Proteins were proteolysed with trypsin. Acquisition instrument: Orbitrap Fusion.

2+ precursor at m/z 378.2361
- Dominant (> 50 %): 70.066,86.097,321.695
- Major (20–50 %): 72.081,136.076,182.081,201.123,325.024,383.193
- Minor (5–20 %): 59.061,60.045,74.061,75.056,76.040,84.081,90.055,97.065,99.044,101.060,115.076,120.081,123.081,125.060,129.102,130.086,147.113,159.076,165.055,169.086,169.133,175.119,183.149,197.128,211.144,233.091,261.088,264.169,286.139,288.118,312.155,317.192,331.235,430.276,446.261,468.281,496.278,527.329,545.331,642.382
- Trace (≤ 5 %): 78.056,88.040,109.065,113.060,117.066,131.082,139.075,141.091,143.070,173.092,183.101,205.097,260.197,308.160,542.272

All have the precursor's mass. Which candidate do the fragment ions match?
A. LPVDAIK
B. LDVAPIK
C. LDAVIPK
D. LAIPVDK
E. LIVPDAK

Answer: A
Counting the matched b and y ions gives 9 for A, 5 for B, 3 for C, 3 for D and 3 for E.

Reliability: high, 99%
Annotation: 147.113 (y1+), 260.197 (y2+), 331.235 (y3+), 446.261 (y4+), 545.331 (y5+), 642.382 (y6+), 321.695 (y6++), 211.144 (b2+), 496.278 (b5+), 129.102 (y1-H2O+), 130.086 (y1-NH3+), 183.149 (a2+), 468.281 (a5+), 169.133 (internal PV-CO), 197.128 (internal PV), 286.139 (internal VDA), 312.155 (internal PVD), 383.193 (internal PVDA), 70.066 (imm. P), 72.081 (imm. V), 84.081 (imm. K-NH3), 86.097 (imm. L/I), 88.040 (imm. D)